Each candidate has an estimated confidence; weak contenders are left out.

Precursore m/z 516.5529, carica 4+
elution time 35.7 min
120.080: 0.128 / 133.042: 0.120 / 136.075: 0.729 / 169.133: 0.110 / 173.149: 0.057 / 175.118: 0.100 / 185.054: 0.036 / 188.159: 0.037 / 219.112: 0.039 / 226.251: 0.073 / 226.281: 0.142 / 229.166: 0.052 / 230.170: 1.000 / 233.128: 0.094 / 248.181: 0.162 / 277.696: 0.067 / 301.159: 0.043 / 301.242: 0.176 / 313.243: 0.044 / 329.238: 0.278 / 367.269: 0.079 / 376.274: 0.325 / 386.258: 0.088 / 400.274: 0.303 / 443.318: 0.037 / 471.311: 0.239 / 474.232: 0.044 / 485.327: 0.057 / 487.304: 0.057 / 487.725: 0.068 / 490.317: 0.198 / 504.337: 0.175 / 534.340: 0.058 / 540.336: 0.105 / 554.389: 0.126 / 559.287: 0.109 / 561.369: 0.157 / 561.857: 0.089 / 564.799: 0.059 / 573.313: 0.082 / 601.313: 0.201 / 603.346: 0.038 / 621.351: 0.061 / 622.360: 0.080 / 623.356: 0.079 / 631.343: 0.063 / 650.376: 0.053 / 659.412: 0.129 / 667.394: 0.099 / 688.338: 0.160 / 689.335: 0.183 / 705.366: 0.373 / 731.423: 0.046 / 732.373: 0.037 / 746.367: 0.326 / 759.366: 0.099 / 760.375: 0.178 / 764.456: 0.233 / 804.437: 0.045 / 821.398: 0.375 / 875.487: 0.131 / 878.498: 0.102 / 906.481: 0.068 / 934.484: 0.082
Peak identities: 376.27 is y1+ | 504.34 is y2+ | 667.39 is y3+ | 659.41 is y7++ | 329.24 is b1+ | 400.27 is b2+ | 471.31 is b3+ | 631.34 is b4+ | 746.37 is b5+ | 650.38 is b8++ | 487.30 is y2-NH3+ | 301.24 is a1+ | 443.32 is a3+ | 603.35 is a4+ | 133.04 is C(cam) immonium | 136.08 is Y immonium | 230.17 is tag ion
First choice: (tmt)-VAAC(cam)DPVK(tmt)PYQK(tmt), firm
Mass error: -1.4 ppm
Matched intensity: 45%
Bonds covered: 9 of 11
Protein match: Polypeptide N-acetylgalactosaminyltransferase 5 (GALNT5, Q7Z7M9)
Taxon: Homo sapiens

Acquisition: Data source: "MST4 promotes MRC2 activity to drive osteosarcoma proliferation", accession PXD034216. Derived from Homo sapiens. Cell pellets lysed in SDT buffer, FASP trypsin digestion, TMT 6-plex labelling, high-pH reverse-phase fractionation, nanoLC C18 separation, Orbitrap data-dependent top10 HCD acquisition in positive mode. Sample conditions: strain: SaOS-2; material: osteosarcoma cells; tmt mix: MST4 overexpression and empty vector control, three replicates each. The protease here was trypsin. The fragmentation method was HCD, and the measurements were made on Orbitrap Fusion.